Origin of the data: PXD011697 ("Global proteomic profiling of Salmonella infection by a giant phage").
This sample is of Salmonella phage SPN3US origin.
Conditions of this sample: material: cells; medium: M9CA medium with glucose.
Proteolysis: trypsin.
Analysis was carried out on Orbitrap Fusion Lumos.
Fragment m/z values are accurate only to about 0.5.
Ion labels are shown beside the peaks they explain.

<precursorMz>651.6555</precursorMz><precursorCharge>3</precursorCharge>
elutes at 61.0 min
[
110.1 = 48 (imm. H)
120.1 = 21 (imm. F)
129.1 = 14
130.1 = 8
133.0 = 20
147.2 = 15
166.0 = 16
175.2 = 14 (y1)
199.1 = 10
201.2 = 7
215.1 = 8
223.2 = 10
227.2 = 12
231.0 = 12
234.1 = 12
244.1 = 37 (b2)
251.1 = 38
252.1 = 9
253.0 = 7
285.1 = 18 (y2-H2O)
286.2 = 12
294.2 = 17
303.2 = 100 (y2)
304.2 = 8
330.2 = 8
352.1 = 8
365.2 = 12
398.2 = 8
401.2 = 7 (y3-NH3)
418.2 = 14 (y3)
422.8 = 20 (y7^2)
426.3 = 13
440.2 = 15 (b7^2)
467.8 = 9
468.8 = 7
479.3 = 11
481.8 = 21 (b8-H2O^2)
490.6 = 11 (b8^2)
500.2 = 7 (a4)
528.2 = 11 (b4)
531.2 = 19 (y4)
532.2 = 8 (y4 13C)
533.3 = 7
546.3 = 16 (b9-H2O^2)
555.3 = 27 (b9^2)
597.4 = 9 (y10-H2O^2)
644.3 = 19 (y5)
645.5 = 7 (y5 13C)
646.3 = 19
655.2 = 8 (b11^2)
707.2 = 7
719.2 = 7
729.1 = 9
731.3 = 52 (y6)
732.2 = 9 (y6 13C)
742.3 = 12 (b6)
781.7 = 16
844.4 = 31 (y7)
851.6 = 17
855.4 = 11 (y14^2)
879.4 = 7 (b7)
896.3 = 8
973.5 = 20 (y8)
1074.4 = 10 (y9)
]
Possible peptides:
#1 DQFHVDHTELSLIDQR (99%)
Mods: none
Formula: C84H129N25O29
Bonds covered: 12 of 15
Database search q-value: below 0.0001
Source protein: Uncharacterized protein (SPN3US_0038, G5DED1)
Observed mass: 1951.945 Da
Order not fixed by the main ion series: D1-Q2, F3-H4, V5-D6